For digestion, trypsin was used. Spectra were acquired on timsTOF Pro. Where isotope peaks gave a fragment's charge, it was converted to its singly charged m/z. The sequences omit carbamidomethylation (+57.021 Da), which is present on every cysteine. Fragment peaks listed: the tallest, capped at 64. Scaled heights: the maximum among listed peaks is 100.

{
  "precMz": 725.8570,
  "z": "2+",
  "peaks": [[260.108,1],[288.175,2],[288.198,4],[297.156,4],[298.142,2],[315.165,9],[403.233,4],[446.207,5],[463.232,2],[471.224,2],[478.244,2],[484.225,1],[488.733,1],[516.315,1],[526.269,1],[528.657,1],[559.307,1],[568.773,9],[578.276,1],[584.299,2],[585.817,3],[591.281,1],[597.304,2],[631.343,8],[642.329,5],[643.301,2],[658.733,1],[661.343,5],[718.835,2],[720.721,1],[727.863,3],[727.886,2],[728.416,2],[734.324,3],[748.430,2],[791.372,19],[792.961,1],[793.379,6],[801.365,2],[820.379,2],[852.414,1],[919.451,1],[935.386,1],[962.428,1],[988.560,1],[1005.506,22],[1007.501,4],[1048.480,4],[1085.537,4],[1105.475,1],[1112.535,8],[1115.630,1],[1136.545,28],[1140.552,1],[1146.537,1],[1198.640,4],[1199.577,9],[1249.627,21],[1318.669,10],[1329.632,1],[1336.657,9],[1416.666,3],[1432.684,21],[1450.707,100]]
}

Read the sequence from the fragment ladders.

The precursor's neutral mass is 1449.699 Da, given m/z 725.8570 and charge 2+.

In the y series, reading runs from the C-terminus and begins at water plus a proton (19.018):
y2 288.198: +269.180 = a gap that fits L/I + R (order open)
y3 403.233: +115.035 = D
y4 516.315: +113.082 = L/I
y5 631.343: +115.028 = D
y6 791.372: +160.029 = C(+57.02)
y 1005.506: +214.134 = a gap that fits L/I + T (order open)
y 1136.545: +131.039 = M
y 1249.627: +113.082 = L/I
y 1336.657: +87.030 = S
Last y ion to MH+: 114.05 = N

b ions: N-terminus first, starting mass one proton (1.007):
b 315.165: +314.158 = a gap that fits K + W, or Q + W (order open)
b 446.207: +131.042 = M
b 820.379: +374.172 = residues not identified by this step
b 1048.480: +228.101 = a gap that fits D + L/I, or E + V, or M + P, or N + N (order open)
The whole peptide (MH+ - H2O) lies 384.22 above the last b ion, matching residues not identified by this step

Sequence with mass gaps: NSLM[214.134 Da]CDLD[269.180 Da]. Mass does not tell L from I, so L stands for either.

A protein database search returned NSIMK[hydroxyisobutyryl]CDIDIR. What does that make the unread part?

The gap of 214.134 is K[hydroxyisobutyryl], calculated 214.132.
The gap of 269.180 is IR, calculated 269.185.
The whole peptide comes to 1449.696 Da, against 1449.699 measured.

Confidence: 90%
Peak labels:
y2+	288.198
b3-H2O+	297.156
b3-NH3+	298.142
b3+	315.165
y3+	403.233
b4+	446.207
y4+	516.315
y8++	568.773
y5+	631.343
b5-H2O+	642.329
b5-NH3+	643.301
y6+	791.372
b6+	820.379
b7+	935.386
y7+	1005.506
b8+	1048.480
y8+	1136.545
y9+	1249.627
y10-H2O+	1318.669
y10+	1336.657
parent+	1450.707